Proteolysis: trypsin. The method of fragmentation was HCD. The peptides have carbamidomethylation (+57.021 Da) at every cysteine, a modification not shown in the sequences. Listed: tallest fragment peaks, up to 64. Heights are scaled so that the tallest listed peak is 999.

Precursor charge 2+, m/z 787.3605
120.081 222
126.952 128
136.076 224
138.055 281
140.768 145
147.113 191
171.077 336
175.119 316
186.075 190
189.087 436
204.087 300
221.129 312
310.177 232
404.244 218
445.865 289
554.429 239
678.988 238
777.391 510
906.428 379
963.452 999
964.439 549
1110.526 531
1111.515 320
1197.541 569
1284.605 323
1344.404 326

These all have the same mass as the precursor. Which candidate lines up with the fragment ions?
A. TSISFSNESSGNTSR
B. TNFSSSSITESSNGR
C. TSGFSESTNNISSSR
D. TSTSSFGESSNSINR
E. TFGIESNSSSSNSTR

D fits best. Match counts for b and y ions: 2 for A, 1 for B, 3 for C, 8 for D and 1 for E.

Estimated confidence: 99%
Explained peaks: Imm-F (120.081), b2-H2O (171.077), y1 (175.119), b2 (189.087), y7 (777.391), y8 (906.428), y9 (963.452), y10 (1110.526), y11 (1197.541), y12 (1284.605)